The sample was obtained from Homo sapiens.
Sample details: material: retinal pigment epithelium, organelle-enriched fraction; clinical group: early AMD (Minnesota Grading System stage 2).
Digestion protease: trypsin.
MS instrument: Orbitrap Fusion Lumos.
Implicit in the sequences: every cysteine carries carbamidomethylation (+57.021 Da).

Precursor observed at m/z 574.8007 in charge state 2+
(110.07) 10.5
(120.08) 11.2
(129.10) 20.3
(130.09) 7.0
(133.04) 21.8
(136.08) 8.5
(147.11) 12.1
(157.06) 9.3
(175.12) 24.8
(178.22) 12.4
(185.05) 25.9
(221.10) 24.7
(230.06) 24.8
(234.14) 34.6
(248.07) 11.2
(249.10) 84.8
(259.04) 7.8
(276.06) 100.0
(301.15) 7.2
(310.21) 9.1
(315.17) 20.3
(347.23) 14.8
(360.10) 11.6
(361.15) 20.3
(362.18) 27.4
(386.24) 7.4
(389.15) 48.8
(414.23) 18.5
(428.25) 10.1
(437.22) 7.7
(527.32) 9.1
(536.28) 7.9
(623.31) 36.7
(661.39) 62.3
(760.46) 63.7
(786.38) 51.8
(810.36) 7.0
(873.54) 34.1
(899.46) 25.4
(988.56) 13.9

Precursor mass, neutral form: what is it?
Subtract 1.00728 from the m/z and multiply the result by 2: 1147.587 Da.

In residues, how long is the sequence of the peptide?
Residues: 10.

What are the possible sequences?
CDIVSNLISK 99%

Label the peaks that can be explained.
b2 (276.06) | y7 (760.46) | y6 (661.39) | b3 (389.15) | y2 (234.14) | y8 (873.54) | a1 (133.04) | internal-SNL (315.17) | y1-H2O (129.10) | a3 (361.15) | internal-IVSN (414.23) | y3 (347.23) | y9 (988.56) | y1 (147.11) | a2 (248.07) | internal-SNLI (428.25) | internal-VSN (301.15) | y1-NH3 (130.09)